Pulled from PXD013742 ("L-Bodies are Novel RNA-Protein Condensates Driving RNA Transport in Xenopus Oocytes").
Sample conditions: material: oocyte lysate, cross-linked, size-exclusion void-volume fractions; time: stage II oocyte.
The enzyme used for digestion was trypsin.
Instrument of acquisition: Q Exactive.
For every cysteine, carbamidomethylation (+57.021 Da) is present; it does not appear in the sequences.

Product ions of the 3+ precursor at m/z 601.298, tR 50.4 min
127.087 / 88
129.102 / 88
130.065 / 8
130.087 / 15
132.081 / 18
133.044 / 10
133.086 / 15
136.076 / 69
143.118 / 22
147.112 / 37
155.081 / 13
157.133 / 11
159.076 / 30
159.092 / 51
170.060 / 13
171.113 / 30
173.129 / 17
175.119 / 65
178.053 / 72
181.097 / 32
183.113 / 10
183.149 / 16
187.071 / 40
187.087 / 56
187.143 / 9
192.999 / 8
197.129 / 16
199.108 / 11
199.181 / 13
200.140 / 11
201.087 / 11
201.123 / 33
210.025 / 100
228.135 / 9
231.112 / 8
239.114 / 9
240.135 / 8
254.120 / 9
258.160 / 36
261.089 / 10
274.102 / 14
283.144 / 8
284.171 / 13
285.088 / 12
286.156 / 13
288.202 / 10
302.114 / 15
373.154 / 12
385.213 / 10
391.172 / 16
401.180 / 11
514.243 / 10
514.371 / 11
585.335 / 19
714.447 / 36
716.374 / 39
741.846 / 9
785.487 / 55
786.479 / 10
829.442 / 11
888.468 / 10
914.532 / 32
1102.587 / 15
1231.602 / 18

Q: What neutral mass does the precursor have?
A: A neutral mass of 1800.872 Da follows from (m/z − 1.00728) × 3.

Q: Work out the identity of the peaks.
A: 147.112: y1 +K; 284.171: y2 +H; 385.213: y3 +T; 585.335: y5 +SL; 716.374: y6 +M; 1231.602: y11; 286.156: b2 +VW; 401.180: b3 +D; 129.102: y1-H2O; 130.087: y1-NH3; 258.160: a2; 159.092: immonium W

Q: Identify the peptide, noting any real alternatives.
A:
- VWDAVTGDELMSLTHK (confident)

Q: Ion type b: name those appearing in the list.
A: b2 and b3.